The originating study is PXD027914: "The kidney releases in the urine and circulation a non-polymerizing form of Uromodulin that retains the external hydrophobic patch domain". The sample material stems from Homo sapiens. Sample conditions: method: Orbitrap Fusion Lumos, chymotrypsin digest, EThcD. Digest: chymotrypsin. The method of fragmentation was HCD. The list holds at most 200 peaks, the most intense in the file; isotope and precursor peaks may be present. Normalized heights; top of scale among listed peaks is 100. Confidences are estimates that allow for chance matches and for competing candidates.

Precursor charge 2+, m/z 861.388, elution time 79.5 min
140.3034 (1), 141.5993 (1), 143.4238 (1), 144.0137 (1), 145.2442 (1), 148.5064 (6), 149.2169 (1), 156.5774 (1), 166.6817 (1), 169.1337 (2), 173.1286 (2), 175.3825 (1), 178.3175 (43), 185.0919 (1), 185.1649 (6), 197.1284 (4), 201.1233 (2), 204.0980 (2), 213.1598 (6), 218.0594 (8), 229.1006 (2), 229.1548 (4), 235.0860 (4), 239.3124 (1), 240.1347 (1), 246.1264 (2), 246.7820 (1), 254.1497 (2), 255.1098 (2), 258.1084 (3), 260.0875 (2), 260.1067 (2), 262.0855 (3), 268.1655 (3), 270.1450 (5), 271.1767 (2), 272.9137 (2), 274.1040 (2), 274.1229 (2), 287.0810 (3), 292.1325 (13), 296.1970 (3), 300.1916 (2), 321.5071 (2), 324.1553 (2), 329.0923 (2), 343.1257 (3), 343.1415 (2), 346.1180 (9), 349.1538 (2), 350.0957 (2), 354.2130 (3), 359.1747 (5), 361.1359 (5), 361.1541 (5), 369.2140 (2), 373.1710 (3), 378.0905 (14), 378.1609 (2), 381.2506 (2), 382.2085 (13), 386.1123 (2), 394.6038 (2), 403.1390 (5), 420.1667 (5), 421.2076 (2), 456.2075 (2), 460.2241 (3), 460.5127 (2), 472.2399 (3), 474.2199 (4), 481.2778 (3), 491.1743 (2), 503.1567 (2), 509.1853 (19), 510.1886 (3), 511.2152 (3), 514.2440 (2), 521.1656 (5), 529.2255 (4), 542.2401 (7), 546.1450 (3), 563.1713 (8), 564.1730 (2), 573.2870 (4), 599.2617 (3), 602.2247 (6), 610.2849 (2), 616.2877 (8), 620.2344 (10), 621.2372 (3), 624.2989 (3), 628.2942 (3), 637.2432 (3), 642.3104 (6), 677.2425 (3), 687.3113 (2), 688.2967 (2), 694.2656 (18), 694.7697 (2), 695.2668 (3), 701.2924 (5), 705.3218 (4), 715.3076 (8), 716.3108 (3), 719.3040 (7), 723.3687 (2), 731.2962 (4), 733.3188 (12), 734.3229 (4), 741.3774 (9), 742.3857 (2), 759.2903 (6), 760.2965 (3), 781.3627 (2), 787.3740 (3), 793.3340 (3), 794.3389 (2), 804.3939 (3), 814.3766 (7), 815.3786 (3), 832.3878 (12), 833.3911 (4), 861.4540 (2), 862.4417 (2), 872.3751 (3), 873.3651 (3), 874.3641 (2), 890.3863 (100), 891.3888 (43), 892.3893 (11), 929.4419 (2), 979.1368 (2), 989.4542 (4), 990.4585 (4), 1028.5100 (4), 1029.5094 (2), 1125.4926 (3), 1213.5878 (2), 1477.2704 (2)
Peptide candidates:
1. VLSGDTC(+57.02)VPVGQC(+57.02)GC(+57.02)L, 99%
PTMs: carbamidomethylation on C7, carbamidomethylation on C13 and carbamidomethylation on C15; Elemental formula: C69H116N20O25S3; Calculated mass: 1720.7583 Da; Share of listed intensity explained: 61%; Protein: IgGFc-binding protein (FCGBP, Q9Y6R7); Organism: Homo sapiens; Measured neutral mass: 1720.761 Da
What each peak is: 292.1325: y2, 349.1538: y3, 509.1853: y4, 637.2432: y5, 694.2656: y6, 793.3340: y7, 890.3863: y8, 989.4542: y9, 213.1598: b2, 300.1916: b3, 472.2399: b5, 573.2870: b6, 733.3188: b7, 832.3878: b8, 929.4419: b9, 1028.5100: b10, 1213.5878: b12, 274.1229: y2-18, 491.1743: y4-18, 677.2425: y6-17, 873.3651: y8-17, 715.3076: b7-18, 814.3766: b8-18, 185.1649: a2, 705.3218: a7, 804.3939: a8, 169.1337: internal-VP-28, 173.1286: internal-LS-28, 197.1284: internal-VP, 201.1233: internal-LS, 218.0594: internal-C(+57.02)G, 254.1497: internal-PVG, 260.0875: internal-SGD, 260.1067: internal-C(+57.02)V, 262.0855: internal-TC(+57.02), 274.1040: internal-GDT, 296.1970: internal-VPV, 343.1415: internal-TC(+57.02)V-18, 346.1180: internal-GQC(+57.02), 361.1359: internal-SGDT, 361.1541: internal-TC(+57.02)V, 373.1710: internal-LSGD, 378.0905: internal-C(+57.02)GC(+57.02), 382.2085: internal-PVGQ, 403.1390: internal-GQC(+57.02)G, 542.2401: internal-PVGQC(+57.02), 599.2617: internal-PVGQC(+57.02)G, 510.1886: y4 isotope, 695.2668: y6 isotope, 716.3108: b7-18 isotope, 734.3229: b7 isotope, 794.3389: y7 isotope, 815.3786: b8-18 isotope, 833.3911: b8 isotope, 874.3641: y8-17 isotope, 891.3888: y8 isotope, 892.3893: y8 2nd isotope, 990.4585: y9 isotope, 1029.5094: b10 isotope